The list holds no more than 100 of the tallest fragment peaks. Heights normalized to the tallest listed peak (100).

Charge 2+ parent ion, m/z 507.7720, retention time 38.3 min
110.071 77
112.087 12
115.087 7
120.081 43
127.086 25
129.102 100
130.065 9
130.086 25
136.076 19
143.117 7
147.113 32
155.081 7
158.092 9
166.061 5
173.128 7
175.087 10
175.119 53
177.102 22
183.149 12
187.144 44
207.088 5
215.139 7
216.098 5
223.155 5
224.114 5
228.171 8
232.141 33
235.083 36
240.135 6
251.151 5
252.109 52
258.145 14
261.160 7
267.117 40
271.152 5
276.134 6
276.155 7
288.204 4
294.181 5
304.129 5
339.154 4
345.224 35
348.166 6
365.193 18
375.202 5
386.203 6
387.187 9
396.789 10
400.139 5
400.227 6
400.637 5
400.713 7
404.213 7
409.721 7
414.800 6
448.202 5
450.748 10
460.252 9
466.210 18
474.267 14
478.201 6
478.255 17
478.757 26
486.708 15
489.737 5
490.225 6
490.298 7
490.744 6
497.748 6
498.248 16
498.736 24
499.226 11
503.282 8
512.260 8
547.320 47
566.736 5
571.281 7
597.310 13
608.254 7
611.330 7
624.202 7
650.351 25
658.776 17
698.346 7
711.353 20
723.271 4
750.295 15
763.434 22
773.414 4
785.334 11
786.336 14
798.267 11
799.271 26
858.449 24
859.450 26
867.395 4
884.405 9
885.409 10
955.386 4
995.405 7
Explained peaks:
y1+ 147.113
y2+ 276.155
y3+ 404.213
y4+ 503.282
y5+ 650.351
y6+ 763.434
y7++ 450.748
b2+ 252.109
b3+ 365.193
b4+ 512.260
b5+ 611.330
y1-H2O+ 129.102
y1-NH3+ 130.086
y2-H2O+ 258.145
y3-H2O+ 386.203
y3-NH3+ 387.187
b2-NH3+ 235.083
b3-NH3+ 348.166
a2+ 224.114
internal FVQ 375.202
immonium H 110.071
immonium F 120.081
Candidates:
- NHIFVQEK [99%]
PTMs: none
Molecular formula: C46H71N13O13
Calculated mass: 1013.5294 Da
Intensity explained: 35%
Bonds covered: 7 of 7
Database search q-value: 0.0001

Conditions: Digest: trypsin. The instrument in this experiment was Orbitrap Exploris 480; ions were fragmented by HCD.